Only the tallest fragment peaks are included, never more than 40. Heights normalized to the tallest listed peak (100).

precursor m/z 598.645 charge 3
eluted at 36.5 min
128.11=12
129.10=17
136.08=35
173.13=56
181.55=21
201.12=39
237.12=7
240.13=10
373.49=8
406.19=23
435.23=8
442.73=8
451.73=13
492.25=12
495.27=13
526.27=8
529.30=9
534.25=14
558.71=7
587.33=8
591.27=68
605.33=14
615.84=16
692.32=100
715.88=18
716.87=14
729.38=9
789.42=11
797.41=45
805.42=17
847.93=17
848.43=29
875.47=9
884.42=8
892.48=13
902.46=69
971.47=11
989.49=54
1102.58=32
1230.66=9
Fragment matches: y3 (406.19), y4 (534.25), y5 (591.27), y6 (692.32), y8 (902.46), y8²⁺ (451.73), y9 (989.49), y10 (1102.58), y11 (1230.66), y11²⁺ (615.84), y13²⁺ (715.88), y14²⁺ (797.41), y15²⁺ (847.93), b2 (201.12), b4 (435.23), b8 (892.48), b9²⁺ (495.27), y8-H2O²⁺ (442.73), y9-H2O (971.47), a2 (173.13), int YAEK (492.25), Imm-Y (136.08), y15²⁺ isotope (848.43)
Plausible peptides:
1) VTYAEKLSPLTGQAC[Carbamidomethyl]R | secure
Modified residues: carbamidomethylation on C15
Molecular formula: C77H128N22O25S
Calculated mass: 1792.9142 Da
Matched intensity: 79%
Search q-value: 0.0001
From protein: A-kinase anchor protein 11 (AKAP11, Q9UKA4)
Location: 1573-1588
Protein's organism: Homo sapiens
Measured neutral mass: 1792.913 Da
Order taken from the database: A14-R16

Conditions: Species of origin: Homo sapiens. Proteins were cut into peptides with trypsin. Spectra were acquired by HCD fragmentation; the instrument was Orbitrap Eclipse.